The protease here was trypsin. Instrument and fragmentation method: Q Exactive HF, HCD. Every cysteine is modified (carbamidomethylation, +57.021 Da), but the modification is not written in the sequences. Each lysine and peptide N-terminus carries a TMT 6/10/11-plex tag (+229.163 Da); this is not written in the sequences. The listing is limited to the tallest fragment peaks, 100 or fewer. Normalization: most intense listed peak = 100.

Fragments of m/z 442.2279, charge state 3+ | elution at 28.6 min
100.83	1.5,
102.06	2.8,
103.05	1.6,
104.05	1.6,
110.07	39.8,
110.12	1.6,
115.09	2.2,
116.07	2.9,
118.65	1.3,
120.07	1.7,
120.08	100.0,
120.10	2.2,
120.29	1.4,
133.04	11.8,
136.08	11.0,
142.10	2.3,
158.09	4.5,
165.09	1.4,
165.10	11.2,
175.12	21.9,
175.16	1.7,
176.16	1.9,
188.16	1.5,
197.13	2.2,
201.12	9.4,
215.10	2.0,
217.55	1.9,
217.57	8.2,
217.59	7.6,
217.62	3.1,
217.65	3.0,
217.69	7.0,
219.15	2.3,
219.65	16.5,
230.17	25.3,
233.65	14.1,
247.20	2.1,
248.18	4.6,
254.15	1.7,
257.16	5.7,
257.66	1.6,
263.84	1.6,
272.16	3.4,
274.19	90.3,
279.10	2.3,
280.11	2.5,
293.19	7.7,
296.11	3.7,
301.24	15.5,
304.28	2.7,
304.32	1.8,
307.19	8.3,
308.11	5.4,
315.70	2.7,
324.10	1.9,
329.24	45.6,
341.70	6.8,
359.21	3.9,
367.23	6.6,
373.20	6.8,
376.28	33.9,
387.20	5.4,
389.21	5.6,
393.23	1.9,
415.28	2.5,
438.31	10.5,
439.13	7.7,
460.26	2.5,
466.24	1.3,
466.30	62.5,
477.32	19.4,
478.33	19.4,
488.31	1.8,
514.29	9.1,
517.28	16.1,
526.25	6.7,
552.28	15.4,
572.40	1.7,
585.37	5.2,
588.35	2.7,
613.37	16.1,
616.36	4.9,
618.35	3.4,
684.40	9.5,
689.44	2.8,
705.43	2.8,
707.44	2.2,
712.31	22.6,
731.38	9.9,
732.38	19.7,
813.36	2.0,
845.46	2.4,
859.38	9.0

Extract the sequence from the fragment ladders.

The 3+ precursor ion, m/z 442.2279, has neutral mass 1323.662 Da.

In the y series, reading runs from the C-terminus and begins at water plus a proton (19.018):
y1 175.12: +156.10 = R
y2 274.19: +99.07 = V
y3 389.21: +115.02 = D
y4 552.28: +163.07 = Y
y5 712.31: +160.03 = C(+57.02)
y6 859.38: +147.07 = F
Spacing between the final y ion and MH+: 465.29 = a mass that would fit H + V, after taking off the terminal +229.16

The b-ion series, read from the N-terminus, with a start of 1.007 (one proton):
b1 329.24: +328.23 = V with the terminal +229.16
b2 466.30: +137.06 = H
b3 613.37: +147.07 = F

The matched sequence, VHFCYDVR, has a theoretical mass of 1323.660 Da.

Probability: 99%
Peak annotations: 110.07 -> immonium H | 120.08 -> immonium F | 133.04 -> immonium C(cam) | 136.08 -> immonium Y | 158.09 -> y1-NH3 | 175.12 -> y1 | 215.10 -> DV internal | 230.17 -> intact tag | 233.65 -> b2++ | 257.16 -> y2-NH3 | 274.19 -> y2 | 279.10 -> YD internal | 280.11 -> FC-CO internal | 296.11 -> CY-CO internal | 301.24 -> a1 | 307.19 -> b3++ | 308.11 -> FC internal | 324.10 -> CY internal | 329.24 -> b1 | 387.20 -> b4++ | 389.21 -> y3 | 438.31 -> a2 | 466.30 -> b2 | 526.25 -> b6++ | 552.28 -> y4 | 585.37 -> a3 | 613.37 -> b3 | 712.31 -> y5 | 859.38 -> y6